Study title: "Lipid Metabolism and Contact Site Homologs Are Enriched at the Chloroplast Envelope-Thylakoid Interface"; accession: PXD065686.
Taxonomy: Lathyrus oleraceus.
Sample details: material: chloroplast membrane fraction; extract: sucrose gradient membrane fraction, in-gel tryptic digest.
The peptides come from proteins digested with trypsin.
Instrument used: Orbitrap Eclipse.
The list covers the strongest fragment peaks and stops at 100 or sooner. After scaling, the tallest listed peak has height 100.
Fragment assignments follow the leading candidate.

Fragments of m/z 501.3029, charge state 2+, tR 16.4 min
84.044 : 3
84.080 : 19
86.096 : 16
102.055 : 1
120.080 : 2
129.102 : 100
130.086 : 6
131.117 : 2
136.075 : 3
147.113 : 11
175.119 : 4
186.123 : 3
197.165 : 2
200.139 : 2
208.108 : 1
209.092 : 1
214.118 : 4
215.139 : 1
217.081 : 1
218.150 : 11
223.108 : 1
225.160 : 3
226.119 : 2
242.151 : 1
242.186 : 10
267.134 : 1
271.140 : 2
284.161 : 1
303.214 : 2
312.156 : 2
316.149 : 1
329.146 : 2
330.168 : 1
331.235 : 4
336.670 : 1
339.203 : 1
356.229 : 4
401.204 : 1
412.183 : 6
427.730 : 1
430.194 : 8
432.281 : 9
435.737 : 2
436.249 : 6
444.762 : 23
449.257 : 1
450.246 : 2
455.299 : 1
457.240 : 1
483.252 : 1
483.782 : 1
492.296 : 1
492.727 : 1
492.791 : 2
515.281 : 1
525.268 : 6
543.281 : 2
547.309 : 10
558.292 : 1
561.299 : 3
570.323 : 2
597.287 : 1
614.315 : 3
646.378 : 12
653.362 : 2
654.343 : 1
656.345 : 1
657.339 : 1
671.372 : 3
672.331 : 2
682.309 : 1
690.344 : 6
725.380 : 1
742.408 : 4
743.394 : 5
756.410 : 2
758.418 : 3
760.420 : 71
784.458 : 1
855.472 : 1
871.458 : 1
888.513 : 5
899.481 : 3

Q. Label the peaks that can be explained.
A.
y1 147.113
y2 218.150
y3 331.235
y4 432.281
y5 547.309
y6 646.378
y7 760.420
y8 888.513
y8²⁺ 444.762
b2 242.186
b3 356.229
b4 455.299
b5 570.323
b6 671.372
b7 784.458
y1-H2O 129.102
y1-NH3 130.086
y2-H2O 200.139
y7-H2O 742.408
y7-NH3 743.394
y8-NH3²⁺ 436.249
b2-NH3 225.160
b3-NH3 339.203
b6-H2O 653.362
b6-NH3 654.343
precursor-H2O²⁺ 492.296
precursor-NH3²⁺ 492.791
NV-CO internal 186.123
NV internal 214.118
TI internal 215.139
DT internal 217.081
DTI-H2O internal 312.156
VDT internal 316.149
NVD internal 329.146
DTI internal 330.168
DTIA internal 401.204
NVDT internal 430.194
KNVD internal 457.240
imm(K-NH3) 84.080
imm(L/I) 86.096

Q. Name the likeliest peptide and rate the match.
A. LKNVDTIAK
Reliability: firm
Alternative assignments: n/a